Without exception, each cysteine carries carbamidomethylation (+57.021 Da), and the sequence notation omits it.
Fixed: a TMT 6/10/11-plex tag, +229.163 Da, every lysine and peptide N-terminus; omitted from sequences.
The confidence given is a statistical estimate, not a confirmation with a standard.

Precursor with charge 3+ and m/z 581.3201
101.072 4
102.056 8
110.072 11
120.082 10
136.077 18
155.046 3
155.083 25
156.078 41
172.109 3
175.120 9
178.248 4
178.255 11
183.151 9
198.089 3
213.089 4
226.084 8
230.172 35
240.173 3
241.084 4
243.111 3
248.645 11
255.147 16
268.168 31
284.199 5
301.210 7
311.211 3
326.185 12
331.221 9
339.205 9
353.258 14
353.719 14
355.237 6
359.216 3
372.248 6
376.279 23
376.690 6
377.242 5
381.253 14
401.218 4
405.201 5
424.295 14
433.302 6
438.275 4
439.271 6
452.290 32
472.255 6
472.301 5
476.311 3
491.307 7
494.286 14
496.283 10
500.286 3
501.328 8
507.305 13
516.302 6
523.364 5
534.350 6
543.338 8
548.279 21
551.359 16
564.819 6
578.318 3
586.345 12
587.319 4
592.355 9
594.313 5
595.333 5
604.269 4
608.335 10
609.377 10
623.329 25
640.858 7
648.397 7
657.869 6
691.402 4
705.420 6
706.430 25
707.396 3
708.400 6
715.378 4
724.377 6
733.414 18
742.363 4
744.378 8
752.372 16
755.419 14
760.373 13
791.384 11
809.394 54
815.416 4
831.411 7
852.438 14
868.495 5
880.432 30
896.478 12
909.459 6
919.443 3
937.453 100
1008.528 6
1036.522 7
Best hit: TYEEGAGVPGLIAVH
How sure: 99%
Next best: none
Mods: only the fixed ones | Molecular formula: C76[13C]4H125N18[15N]O24 | Monoisotopic mass: 1740.9249 Da | Error: +7.8 ppm | Intensity explained: 54% | Bond coverage: 13 of 14 | Precursor neutral mass: 1740.938 Da | Termini: one end was not made by the enzyme
Annotated peaks: 102.056 (imm E), 110.072 (imm H), 136.077 (imm Y), 156.078 (y1), 230.172 (intact tag), 255.147 (y2), 268.168 (internal-PGL), 284.199 (internal-GLI), 326.185 (y3), 331.221 (b1), 353.719 (y7 2+), 355.237 (internal-GLIA), 381.253 (internal-PGLI), 439.271 (y4), 452.290 (internal-PGLIA), 494.286 (b2), 551.359 (internal-PGLIAV), 595.333 (a3), 609.377 (y6), 623.329 (b3), 706.430 (y7), 724.377 (a4), 752.372 (b4), 791.384 (b5-H2O), 809.394 (b5), 852.438 (a6), 880.432 (b6), 909.459 (a7), 919.443 (b7-H2O), 937.453 (b7), 1008.528 (a8), 1036.522 (b8)

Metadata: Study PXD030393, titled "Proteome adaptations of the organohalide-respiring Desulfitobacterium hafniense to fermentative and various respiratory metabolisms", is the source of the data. This sample is of Desulfitobacterium hafniense DCB-2 origin. Conditions of this sample: strain: DCB-2; material: cells; extract: OFF-Gel peptide fraction; fraction: 02. Digestion: trypsin. MS2 spectra: HCD, acquired on Orbitrap Fusion Lumos.